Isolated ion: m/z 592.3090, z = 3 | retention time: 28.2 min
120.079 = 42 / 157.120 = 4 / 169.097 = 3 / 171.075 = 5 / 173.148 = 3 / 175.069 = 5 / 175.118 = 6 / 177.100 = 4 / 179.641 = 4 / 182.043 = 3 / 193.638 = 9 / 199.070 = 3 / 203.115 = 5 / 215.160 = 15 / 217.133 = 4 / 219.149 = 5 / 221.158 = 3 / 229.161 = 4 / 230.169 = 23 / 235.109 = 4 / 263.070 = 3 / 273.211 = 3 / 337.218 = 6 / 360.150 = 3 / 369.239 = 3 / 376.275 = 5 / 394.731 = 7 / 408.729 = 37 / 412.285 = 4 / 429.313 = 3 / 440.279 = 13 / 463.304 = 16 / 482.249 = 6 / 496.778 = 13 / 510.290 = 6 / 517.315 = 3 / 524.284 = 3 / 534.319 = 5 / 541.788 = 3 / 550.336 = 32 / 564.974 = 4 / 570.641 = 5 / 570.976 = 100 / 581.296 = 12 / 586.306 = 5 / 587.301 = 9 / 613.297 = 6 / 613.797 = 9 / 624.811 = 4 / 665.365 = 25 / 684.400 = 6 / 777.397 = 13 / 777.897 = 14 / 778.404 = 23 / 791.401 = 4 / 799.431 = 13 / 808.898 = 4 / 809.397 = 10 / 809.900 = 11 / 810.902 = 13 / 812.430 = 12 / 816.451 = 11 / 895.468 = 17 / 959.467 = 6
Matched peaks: immonium F 120.08, b1^2 193.64, b2^2 229.16, cleaved tag 230.17, y1 376.28, b5^2 408.73, a2 429.31, b2-NH3 440.28, y2 463.30, b6^2 482.25, y3 550.34, precursor-CH4SO^3 570.98, precursor-H2O^3 586.31, b8^2 613.30, y4 665.37, b4-NH3 684.40, b5-NH3 799.43, y5 812.43, b5 816.45, y6-CH4SO 895.47, y6 959.47
Ranking:
1) [TMT6plex]-RAPFDM[Oxidation]FDSSK[TMT6plex]: secure, 99%
PTMs: a TMT 6/10/11-plex tag on the N-terminus, oxidation on M6 and a TMT 6/10/11-plex tag on K11
Monoisotopic mass: 1773.9126 Da
Precursor mass error: -4.2 ppm
Explained intensity: 59%
Cleavages seen: 8 of 10
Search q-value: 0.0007
Order taken from the database: P3-D5

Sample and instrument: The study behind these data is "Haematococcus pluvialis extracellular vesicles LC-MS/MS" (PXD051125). Sample conditions: organism: Haematococcus pluvialis; material: extracellular vesicles from culture medium; treatment: high light (350 µmol/m2/s) and sodium acetate (45 mM) stress; extract: exosome protein extraction kit, tryptic peptides; method: TMT labelling, HPLC fractionation, LC-MS/MS. Digestion: trypsin.